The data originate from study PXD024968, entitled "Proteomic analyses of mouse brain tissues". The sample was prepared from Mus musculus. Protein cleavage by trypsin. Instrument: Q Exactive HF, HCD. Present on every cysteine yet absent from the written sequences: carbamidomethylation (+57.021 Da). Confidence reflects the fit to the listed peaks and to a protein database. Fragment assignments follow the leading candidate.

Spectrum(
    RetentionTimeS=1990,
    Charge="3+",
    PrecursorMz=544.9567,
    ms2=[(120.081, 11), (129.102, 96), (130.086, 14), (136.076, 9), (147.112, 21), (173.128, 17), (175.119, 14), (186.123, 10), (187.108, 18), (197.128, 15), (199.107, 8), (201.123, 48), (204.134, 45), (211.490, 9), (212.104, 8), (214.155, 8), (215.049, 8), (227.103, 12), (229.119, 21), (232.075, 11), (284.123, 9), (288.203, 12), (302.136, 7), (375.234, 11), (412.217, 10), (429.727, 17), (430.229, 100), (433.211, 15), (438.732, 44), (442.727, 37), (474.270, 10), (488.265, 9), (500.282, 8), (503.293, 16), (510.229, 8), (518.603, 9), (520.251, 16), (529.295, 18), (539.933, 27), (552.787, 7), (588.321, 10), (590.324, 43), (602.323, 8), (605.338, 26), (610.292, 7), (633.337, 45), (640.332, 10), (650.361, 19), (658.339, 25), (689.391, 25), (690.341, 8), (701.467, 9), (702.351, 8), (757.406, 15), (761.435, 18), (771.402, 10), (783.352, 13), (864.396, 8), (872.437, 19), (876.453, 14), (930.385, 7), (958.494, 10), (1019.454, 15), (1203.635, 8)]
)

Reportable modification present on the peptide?
No modifications to list.

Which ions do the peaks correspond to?
- y1+ +K, 147.112
- y2+ +G, 204.134
- y4+ +PE, 430.229
- y5+ +V, 529.295
- y6+ +E, 658.339
- y7+ +V, 757.406
- y8+ +D, 872.437
- b4+, 520.251
- b5+ +L, 633.337
- b6+ +K, 761.435
- b7+ +D, 876.453
- b7++, 438.732
- b8++ +V, 488.265
- b9++ +E, 552.787
- b10+ +V, 1203.635
- b10++, 602.323
- y1-H2O+, 129.102
- y1-NH3+, 130.086
- y2-H2O+, 186.123
- y2-NH3+, 187.108
- y4-H2O+, 412.217
- y6-H2O+, 640.332
- b7-H2O++, 429.727
- b8-NH3+, 958.494
- a5+, 605.338
- int SL-CO, 173.128
- int VP, 197.128
- int PE-CO, 199.107
- int SL, 201.123
- int PE, 227.103
- int VE, 229.119
- int PEG, 284.123
- Imm-F, 120.081

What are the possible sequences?
FRESLKDVEVPEGK
Chance of being right: 0.99
Likely co-fragmented peptide: QLDEKDAM(ox)VSQLSR, charge 3, m/z 545.94; its peaks: y1+ 175.119, y3+ 375.234, y4+ 503.293, y5+ 590.324, y6+ 689.391